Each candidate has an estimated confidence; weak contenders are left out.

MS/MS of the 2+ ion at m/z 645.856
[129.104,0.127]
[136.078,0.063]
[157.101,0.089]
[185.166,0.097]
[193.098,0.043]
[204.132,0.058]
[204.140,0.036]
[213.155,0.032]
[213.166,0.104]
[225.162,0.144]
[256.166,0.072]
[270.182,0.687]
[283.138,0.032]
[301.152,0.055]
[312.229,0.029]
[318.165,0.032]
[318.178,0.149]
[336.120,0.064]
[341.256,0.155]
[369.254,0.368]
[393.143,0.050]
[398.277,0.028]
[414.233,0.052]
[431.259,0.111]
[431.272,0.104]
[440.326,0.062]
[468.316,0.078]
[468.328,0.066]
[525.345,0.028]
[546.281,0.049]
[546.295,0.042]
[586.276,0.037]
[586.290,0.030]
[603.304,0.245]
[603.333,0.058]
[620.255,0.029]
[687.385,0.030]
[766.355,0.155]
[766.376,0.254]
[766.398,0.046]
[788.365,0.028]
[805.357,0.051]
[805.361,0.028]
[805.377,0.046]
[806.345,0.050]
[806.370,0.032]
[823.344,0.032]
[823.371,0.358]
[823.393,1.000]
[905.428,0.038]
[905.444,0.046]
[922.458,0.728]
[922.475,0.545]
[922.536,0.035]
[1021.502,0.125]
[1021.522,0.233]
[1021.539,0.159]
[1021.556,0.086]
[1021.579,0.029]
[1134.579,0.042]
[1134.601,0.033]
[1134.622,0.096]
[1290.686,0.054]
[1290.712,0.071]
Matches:
  GVLVVGYGDLNGK (99%)
PTMs: none
Backbone bonds with an ion: 10 of 12
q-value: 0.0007
Protein match: Cathepsin S (CTSS, P25774)
Species: Homo sapiens
Order taken from the database: G1-V2, G12-K13
Marked peaks:
mz,ion
129.104,a2
136.078,Y immonium
204.132,y2
256.166,internal VVG
270.182,b3
301.152,y3-NH3
312.229,internal VLV
318.178,y3
336.120,internal YGD
341.256,a4
369.254,b4
393.143,internal GYGD
414.233,y4-NH3
431.259,y4
440.326,a5
468.316,b5
525.345,b6
546.295,y5
586.290,y6-NH3
603.304,y6
766.376,y7
805.377,y8-H2O
806.370,y8-NH3
823.393,y8
905.444,y9-NH3
922.458,y9
1021.539,y10
1134.622,y11
1290.712,precursor

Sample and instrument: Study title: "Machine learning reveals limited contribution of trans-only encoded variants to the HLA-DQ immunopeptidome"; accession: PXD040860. The sample under study is from Homo sapiens. Experimental condition: run type: fraction series; strain: IHW09084; material: HLA-homozygous B lymphoblastoid cells; medium: RPMI with 15% fetal bovine serum and sodium pyruvate; extract: HLA-DQ-bound peptides (SPVL3 antibody affinity eluate); fraction: RP-HPLC fraction 21. No protease was added before measurement. MS instrument: TripleTOF 5600.